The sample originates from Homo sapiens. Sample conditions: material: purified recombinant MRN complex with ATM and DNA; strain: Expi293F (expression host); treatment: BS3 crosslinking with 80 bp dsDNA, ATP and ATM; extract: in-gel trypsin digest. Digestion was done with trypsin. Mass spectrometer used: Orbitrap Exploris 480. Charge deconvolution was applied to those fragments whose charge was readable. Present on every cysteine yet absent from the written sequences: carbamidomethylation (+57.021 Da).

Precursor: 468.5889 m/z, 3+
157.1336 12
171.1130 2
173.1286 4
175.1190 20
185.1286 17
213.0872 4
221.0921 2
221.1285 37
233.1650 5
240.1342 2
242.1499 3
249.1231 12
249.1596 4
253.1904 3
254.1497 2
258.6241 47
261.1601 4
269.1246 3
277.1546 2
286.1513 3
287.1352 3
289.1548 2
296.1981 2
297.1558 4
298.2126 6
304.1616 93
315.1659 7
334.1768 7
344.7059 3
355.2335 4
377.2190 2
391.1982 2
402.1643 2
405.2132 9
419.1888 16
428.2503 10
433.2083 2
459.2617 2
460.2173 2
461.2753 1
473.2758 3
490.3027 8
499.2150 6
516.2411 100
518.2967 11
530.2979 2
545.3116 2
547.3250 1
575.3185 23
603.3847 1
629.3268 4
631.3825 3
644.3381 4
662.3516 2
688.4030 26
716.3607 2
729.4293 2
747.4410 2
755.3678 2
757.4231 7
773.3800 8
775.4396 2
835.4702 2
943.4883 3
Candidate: IALYGLGSIPDER
Posterior probability: 0.99
Modified residues: none | Chemical formula: C63H102N16O20 | Theoretical neutral mass: 1402.7456 Da | Explained intensity: 75% | Cleavages seen: 11 of 12 | From protein: Double-strand break repair protein MRE11 (MRE11, P49959) | Location: 176-188 | Protein's organism: Homo sapiens | Measured neutral mass: 1402.745 Da | Stretches of unproven order: I1-A2
Labelled peaks: {"175.1190": "y1", "304.1616": "y2", "419.1888": "y3", "516.2411": "y4", "258.6241": "y4^2", "629.3268": "y5", "315.1659": "y5^2", "716.3607": "y6", "773.3800": "y7", "943.4883": "y9", "185.1286": "b2", "298.2126": "b3", "461.2753": "b4", "518.2967": "b5", "631.3825": "b6", "688.4030": "b7", "775.4396": "b8", "286.1513": "y2-H2O", "287.1352": "y2-NH3", "402.1643": "y3-NH3", "499.2150": "y4-NH3", "755.3678": "y7-H2O", "757.4231": "b8-H2O", "157.1336": "a2", "490.3027": "a5", "603.3847": "a6", "747.4410": "a8", "171.1130": "internal-GL", "213.0872": "internal-PD", "221.0921": "internal-YG", "249.1596": "internal-LY-CO", "277.1546": "internal-LY", "334.1768": "internal-LYG", "391.1982": "internal-YGLG", "405.2132": "internal-ALYG"}